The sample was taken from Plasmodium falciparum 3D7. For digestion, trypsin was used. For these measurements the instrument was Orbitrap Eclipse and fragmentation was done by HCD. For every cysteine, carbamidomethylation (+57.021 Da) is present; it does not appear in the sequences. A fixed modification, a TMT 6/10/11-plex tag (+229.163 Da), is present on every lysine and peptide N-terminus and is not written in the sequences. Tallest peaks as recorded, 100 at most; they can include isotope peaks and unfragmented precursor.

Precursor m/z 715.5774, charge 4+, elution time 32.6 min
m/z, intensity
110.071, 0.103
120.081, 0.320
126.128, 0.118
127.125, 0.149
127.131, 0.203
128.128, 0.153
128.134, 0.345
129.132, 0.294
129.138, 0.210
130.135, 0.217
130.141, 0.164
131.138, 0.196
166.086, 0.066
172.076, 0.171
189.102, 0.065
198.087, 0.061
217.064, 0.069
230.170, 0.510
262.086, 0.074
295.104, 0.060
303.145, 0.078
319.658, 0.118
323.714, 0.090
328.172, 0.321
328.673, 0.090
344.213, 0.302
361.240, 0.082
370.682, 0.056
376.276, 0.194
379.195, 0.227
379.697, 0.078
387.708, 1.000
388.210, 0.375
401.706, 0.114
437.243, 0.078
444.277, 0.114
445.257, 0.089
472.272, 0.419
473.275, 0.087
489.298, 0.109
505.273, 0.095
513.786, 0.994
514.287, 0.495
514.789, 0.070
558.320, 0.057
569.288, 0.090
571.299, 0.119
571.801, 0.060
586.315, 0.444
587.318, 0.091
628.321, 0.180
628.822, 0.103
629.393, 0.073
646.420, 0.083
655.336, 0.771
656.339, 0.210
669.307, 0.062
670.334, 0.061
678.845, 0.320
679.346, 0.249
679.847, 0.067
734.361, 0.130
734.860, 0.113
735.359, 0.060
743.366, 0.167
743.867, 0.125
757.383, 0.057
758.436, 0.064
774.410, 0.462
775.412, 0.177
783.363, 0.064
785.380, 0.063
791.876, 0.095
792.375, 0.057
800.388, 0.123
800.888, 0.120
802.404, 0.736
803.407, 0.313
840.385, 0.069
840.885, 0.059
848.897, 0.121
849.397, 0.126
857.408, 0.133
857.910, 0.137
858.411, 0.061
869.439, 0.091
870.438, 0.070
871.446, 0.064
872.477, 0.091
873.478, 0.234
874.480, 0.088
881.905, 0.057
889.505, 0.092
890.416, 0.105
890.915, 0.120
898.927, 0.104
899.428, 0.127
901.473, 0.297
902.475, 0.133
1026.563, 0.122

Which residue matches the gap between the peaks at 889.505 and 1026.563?
The residue matching the gap of 137.058 is histidine (H), residue mass 137.059.

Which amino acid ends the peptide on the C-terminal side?
Lysine (K)

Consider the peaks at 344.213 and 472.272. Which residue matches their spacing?
The spacing of 128.059 matches glutamine (Q), whose residue mass is 128.059.

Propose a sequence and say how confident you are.
* NQNS[+79.9663]FVM[+15.9949]NNETNDHNENRK	firm

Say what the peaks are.
y1 = 376.276; y3 = 646.420; y3²⁺ = 323.714; y5 = 889.505; y5²⁺ = 445.257; y6 = 1026.563; y6²⁺ = 513.786; y7²⁺ = 571.299; y8²⁺ = 628.321; y9²⁺ = 678.845; y10²⁺ = 743.366; y11²⁺ = 800.388; y12²⁺ = 857.408; b1 = 344.213; b2 = 472.272; b3 = 586.315; y3-NH3 = 629.393; y4-NH3 = 758.436; y5-NH3 = 872.477; y6-NH3²⁺ = 505.273; y9-NH3²⁺ = 670.334; y10-H2O²⁺ = 734.361; y11-NH3²⁺ = 791.876; y12-NH3²⁺ = 848.897; b3-NH3 = 569.288; b4-H3PO4 = 655.336; b5-H3PO4 = 802.404; b6-H3PO4 = 901.473; a2 = 444.277; a3 = 558.320; int. M[+15.9949]N = 262.086; Imm-H = 110.071; Imm-F = 120.081; cleaved tag = 230.170; reporter = 126.128; reporter = 127.125; reporter = 127.131; reporter = 128.128; reporter = 128.134; reporter = 129.132; reporter = 129.138; reporter = 130.135; reporter = 130.141; reporter = 131.138; b2 isotope = 473.275; y6²⁺ isotope = 514.287; y6²⁺ 2nd isotope = 514.789; y7²⁺ isotope = 571.801; b3 isotope = 587.318; y8²⁺ isotope = 628.822; b4-H3PO4 isotope = 656.339; y9²⁺ isotope = 679.346; y9²⁺ 2nd isotope = 679.847; y10-H2O²⁺ isotope = 734.860; y10-H2O²⁺ 2nd isotope = 735.359; y10²⁺ isotope = 743.867; y11-NH3²⁺ isotope = 792.375; y11²⁺ isotope = 800.888; b5-H3PO4 isotope = 803.407; y12-NH3²⁺ isotope = 849.397; y12²⁺ isotope = 857.910; y12²⁺ 2nd isotope = 858.411; b6-H3PO4 isotope = 902.475

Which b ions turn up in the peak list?
b1, b2 and b3.